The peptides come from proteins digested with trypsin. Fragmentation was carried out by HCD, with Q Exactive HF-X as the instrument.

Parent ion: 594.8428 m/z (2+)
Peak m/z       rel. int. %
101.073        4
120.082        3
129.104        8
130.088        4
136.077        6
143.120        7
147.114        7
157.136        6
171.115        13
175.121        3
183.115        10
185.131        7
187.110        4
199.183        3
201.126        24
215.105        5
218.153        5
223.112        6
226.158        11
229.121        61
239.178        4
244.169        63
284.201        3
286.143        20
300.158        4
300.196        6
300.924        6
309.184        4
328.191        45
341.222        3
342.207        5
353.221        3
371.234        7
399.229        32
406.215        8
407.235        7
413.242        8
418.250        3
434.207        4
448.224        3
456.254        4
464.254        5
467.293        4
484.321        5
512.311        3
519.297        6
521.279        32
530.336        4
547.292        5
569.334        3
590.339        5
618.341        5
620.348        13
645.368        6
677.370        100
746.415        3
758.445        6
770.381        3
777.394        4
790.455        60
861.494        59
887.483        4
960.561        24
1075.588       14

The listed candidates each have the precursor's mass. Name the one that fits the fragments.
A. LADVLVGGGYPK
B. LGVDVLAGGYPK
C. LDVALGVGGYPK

C; LDVALGVGGYPK.

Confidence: 99%
Labelled peaks:
- y1-18, 129.104
- y1-17, 130.088
- Imm-Y, 136.077
- internal VA-28, 143.120
- y1, 147.114
- internal AL-28, 157.136
- internal VA, 171.115
- internal AL, 185.131
- internal DV-28, 187.110
- a2, 201.126
- internal DV, 215.105
- y2-18, 226.158
- b2, 229.121
- y2, 244.169
- internal VAL, 284.201
- internal DVA, 286.143
- a3, 300.196
- b3, 328.191
- internal VALG, 341.222
- a4, 371.234
- b4, 399.229
- y3, 407.235
- y4, 464.254
- a5, 484.321
- b5, 512.311
- y5, 521.279
- b6, 569.334
- y6, 620.348
- y7, 677.370
- y8, 790.455
- y9, 861.494
- y10, 960.561
- y11, 1075.588